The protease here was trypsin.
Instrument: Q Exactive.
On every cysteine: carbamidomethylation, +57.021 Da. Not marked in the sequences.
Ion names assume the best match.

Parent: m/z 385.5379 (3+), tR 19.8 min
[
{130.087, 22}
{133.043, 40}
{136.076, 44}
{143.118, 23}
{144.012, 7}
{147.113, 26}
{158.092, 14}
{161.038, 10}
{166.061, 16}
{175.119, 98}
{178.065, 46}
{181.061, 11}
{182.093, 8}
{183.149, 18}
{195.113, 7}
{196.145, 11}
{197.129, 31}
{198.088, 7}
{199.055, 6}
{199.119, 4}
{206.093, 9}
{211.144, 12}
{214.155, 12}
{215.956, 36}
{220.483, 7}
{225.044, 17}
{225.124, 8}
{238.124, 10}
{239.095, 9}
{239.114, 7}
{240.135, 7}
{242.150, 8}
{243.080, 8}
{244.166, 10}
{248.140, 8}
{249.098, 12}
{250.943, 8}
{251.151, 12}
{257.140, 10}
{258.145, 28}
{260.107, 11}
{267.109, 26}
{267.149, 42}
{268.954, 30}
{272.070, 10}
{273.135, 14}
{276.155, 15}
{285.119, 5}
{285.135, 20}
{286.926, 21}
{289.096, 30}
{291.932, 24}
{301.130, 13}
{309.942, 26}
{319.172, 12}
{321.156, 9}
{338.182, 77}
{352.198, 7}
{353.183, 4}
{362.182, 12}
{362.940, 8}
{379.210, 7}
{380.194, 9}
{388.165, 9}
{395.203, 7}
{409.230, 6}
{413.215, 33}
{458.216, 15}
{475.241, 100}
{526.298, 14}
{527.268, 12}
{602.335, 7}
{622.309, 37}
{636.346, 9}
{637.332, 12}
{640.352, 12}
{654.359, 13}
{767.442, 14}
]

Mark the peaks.
133.043 is immonium C(cam), 413.215 is y3, 258.145 is y2-H2O, 147.113 is y1, 130.087 is y1-NH3, 276.155 is y2, 767.442 is y6, 526.298 is y4, 654.359 is y5, 637.332 is y5-NH3, 319.172 is y5-NH3^2+, 260.107 is b2, 388.165 is b3, 636.346 is y5-H2O, 395.203 is y3-H2O

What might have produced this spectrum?
VCQIQIHEK - firm, 99%

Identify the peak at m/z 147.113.
m/z 147.113 is assigned as y1, that is, the last residue (K), charge 1+.

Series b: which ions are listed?
b2 and b3.

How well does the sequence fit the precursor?
The theoretical value, m/z 385.5377, yields a relative error of +0.4 ppm.